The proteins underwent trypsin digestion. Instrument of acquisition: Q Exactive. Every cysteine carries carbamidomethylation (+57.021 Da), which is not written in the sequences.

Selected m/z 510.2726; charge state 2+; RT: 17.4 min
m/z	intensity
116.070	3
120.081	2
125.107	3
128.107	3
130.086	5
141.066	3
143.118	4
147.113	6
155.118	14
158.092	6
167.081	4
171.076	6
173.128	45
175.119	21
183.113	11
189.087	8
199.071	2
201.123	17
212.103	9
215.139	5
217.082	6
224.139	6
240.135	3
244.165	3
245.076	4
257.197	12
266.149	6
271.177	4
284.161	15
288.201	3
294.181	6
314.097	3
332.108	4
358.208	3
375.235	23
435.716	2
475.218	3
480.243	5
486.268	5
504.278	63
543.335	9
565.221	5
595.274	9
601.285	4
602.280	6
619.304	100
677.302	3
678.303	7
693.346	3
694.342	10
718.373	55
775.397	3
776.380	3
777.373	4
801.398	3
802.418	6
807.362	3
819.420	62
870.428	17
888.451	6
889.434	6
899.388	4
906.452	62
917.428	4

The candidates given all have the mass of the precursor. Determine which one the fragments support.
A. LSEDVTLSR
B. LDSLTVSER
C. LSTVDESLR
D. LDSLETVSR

The answer is C. In terms of matched b and y ions, the counts are 5 for A, 2 for B, 9 for C and 2 for D.

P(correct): 99%
Matched peaks:
mz,ion
158.092,y1-NH3
171.076,int ST-H2O
173.128,a2
175.119,y1
183.113,b2-H2O
189.087,int ST
199.071,int ES-H2O
201.123,b2
217.082,int ES
245.076,int DE
271.177,y2-NH3
284.161,b3-H2O
288.201,y2
314.097,int DES-H2O
332.108,int DES
358.208,y3-NH3
375.235,y3
486.268,y4-H2O
504.278,y4
602.280,y5-NH3
619.304,y5
718.373,y6
819.420,y7
906.452,y8